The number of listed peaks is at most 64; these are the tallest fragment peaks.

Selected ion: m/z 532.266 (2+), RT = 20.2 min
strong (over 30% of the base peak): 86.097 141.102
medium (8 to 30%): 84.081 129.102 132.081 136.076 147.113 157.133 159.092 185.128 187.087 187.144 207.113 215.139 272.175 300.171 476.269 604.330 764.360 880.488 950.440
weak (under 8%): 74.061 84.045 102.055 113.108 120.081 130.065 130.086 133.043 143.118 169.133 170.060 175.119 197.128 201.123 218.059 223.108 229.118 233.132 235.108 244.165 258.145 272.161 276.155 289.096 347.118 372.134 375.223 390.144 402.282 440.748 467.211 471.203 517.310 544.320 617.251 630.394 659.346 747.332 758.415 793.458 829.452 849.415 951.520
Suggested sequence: IWC(cam)GATVEK [secure, 99%]
Mods: carbamidomethylation on C3
Formula: C47H74N12O14S
Observed mass: 1062.517 Da
Interpreted peaks: T immonium = 74.061 | E-H2O immonium = 84.045 | K-NH3 immonium = 84.081 | L/I immonium = 86.097 | E immonium = 102.055 | y1-H2O = 129.102 | y1-NH3 = 130.086 | C(cam) immonium = 133.043 | y1 = 147.113 | W immonium = 159.092 | internal TV = 201.123 | internal C(cam)G = 218.059 | internal VE = 229.118 | y2-H2O = 258.145 | internal ATV = 272.161 | a2 = 272.175 | y2 = 276.155 | internal C(cam)GA = 289.096 | b2 = 300.171 | internal WC(cam) = 347.118 | y3 = 375.223 | internal C(cam)GAT = 390.144 | y8-NH3++ = 467.211 | y4 = 476.269 | y6 = 604.330 | y7-NH3 = 747.332 | y7 = 764.360 | y8 = 950.440

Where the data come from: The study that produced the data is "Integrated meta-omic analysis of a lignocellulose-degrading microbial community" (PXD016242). Sample conditions: organism: SEM1b microbial consortium (Ruminiclostridium thermocellum, Coprothermobacter proteolyticus, Methanothermobacter thermautotrophicus and others); material: cells from culture; medium: spruce cellulose medium; time: 23 h. Enzymatic digestion was performed using trypsin. Run on Q Exactive, fragmented with HCD.